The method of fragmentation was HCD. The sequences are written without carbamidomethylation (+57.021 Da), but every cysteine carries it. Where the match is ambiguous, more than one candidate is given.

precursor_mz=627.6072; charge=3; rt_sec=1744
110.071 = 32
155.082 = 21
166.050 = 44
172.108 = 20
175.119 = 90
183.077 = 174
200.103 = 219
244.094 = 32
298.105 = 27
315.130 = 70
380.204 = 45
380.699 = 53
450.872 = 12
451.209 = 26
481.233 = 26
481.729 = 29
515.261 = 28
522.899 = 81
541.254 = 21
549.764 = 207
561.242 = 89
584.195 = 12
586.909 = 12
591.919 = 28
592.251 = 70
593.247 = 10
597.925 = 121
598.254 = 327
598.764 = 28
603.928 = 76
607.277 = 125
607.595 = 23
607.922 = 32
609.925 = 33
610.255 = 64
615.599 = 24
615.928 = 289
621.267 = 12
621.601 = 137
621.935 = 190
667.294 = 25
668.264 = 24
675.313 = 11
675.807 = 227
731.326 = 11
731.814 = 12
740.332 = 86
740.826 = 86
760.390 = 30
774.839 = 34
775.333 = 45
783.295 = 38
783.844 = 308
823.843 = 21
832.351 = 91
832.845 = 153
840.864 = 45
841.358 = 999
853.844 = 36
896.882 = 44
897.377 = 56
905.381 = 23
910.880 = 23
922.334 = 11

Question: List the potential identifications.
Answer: AQDSEHN[+0.9840]HSDRNWQR, probable

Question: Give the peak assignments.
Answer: y1+ +R 175.12, y5++ 380.20, y7++ +SD 481.23, y8++ +H 549.76, y9++ +N[+0.9840] 607.28, y10++ +H 675.81, y11++ +E 740.33, y12++ +S 783.84, y12+++ 522.90, y13++ +D 841.36, y13+++ 561.24, y14++ +Q 905.38, y14+++ 603.93, b2+ +AQ 200.10, b3+ +D 315.13, b6+ +SEH 668.26, b7+ +N[+0.9840] 783.30, b14++ 853.84, y8-NH3++ 541.25, y9-NH3++ 598.76, y10-NH3++ 667.29, y11-H2O++ 731.33, y11-NH3++ 731.81, y12-H2O++ 774.84, y12-NH3++ 775.33, y13-H2O++ 832.35, y13-NH3++ 832.85, y14-NH3++ 896.88, b2-NH3+ 183.08, b3-NH3+ 298.11, a2+ 172.11, parent-H2O+++ 621.60, parent-NH3+++ 621.94, int(QD) 244.09, imm. H 110.07, y14-NH3++ iso1 897.38